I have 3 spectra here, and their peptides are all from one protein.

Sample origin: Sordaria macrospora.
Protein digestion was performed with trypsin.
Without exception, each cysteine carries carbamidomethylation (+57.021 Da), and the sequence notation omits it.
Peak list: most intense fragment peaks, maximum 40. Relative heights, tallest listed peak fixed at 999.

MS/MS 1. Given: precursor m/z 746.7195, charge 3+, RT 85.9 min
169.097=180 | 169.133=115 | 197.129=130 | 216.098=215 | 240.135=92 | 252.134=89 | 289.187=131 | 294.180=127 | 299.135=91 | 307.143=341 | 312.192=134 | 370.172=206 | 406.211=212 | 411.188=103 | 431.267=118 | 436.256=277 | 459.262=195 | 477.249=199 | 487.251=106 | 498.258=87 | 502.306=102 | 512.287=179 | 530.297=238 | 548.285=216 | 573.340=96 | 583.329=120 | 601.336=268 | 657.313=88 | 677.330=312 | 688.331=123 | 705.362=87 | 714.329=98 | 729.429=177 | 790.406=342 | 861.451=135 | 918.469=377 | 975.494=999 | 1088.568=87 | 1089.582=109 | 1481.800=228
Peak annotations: {"y2 +CK": 307.14, "y3 +V": 406.21, "y4 +A": 477.25, "y5 +A": 548.29, "y6 +E": 677.33, "y7 +L": 790.41, "y8 +A": 861.45, "y9 +G": 918.47, "y10 +G": 975.49, "y11 +L": 1088.57, "b2 +NT": 216.10, "b5 +TAV": 487.25, "b7 +FA": 705.36, "b3-18": 299.14, "b4-18": 370.17, "b7-17": 688.33, "int. VFAL": 431.27}
Plausible peptides:
- NTTAVFALSSGTLGGALEAAVCK | 0.99

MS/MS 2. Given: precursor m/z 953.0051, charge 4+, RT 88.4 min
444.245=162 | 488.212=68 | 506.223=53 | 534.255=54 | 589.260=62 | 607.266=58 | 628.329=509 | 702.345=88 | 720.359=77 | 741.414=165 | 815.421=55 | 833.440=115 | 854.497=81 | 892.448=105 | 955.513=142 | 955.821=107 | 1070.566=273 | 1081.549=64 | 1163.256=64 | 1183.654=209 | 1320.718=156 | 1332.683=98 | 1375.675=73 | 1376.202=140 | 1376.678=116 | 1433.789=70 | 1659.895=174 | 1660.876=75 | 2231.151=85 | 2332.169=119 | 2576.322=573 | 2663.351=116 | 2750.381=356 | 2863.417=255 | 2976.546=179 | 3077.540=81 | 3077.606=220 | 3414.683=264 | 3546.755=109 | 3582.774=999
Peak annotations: {"y4": 444.25, "y6 +PS": 628.33, "y7 +L": 741.41, "y8 +L": 854.50, "y10 +DT": 1070.57, "y11 +L": 1183.65, "y12 +H": 1320.72, "y13 +I": 1433.79, "y15 +PE": 1659.90, "y20": 2231.15, "y23 +PFT": 2576.32, "y24 +S": 2663.35, "y25 +S": 2750.38, "y27 +LL": 2976.55, "y28 +T": 3077.61, "y33": 3582.77, "b8": 833.44, "b8-18": 815.42, "int. PASSY": 506.22}
Plausible peptides:
- LLPASSYTLLSSPFTAENKEPEIHLDTLLPSPEAK | 0.99

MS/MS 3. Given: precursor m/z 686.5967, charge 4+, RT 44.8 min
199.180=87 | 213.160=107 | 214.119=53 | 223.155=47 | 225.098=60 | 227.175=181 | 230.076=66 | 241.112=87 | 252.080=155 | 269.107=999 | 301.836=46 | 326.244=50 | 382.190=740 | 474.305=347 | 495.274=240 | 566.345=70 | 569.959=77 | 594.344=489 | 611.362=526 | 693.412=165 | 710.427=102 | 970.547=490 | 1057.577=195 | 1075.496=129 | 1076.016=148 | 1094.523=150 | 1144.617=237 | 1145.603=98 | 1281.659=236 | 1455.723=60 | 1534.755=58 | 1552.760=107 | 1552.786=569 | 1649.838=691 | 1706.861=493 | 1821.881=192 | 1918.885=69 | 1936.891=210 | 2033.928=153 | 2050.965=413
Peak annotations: {"y4": 474.31, "y5 +H": 611.36, "y6 +V": 710.43, "y8 +PY": 970.55, "y9 +S": 1057.58, "y10 +S": 1144.62, "y11 +H": 1281.66, "y13 +SS": 1455.72, "y14 +P": 1552.79, "y15 +P": 1649.84, "y16 +G": 1706.86, "y17 +D": 1821.88, "y18 +D": 1936.89, "y19 +N": 2050.97, "b2 +MH": 269.11, "b3 +I": 382.19, "b4 +L": 495.27, "b5 +V": 594.34, "b6 +V": 693.41, "b10": 1094.52, "b19": 2033.93, "y14-18": 1534.76, "y18-18": 1918.89, "a2": 241.11, "a5": 566.35, "int. IL-28": 199.18, "int. LV": 213.16, "int. VN": 214.12, "int. SH": 225.10, "int. IL": 227.18, "int. ND": 230.08, "int. ILV": 326.24}
Plausible peptides:
- MHILVVNDDGPPSSHSSPYVHSLVR | 0.99

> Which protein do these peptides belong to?
Survival protein SurE-like phosphatase/nucleotidase domain-containing protein (SMACR_03377, A0A8S8ZWI1).

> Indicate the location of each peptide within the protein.
MHILVVNDDGPPSSHSSPYVHSLVR (1-25), NTTAVFALSSGTLGGALEAAVCK (146-168), LLPASSYTLLSSPFTAENKEPEIHLDTLLPSPEAK (403-437).

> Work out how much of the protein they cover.
A total of 83 of 849 residues (10%).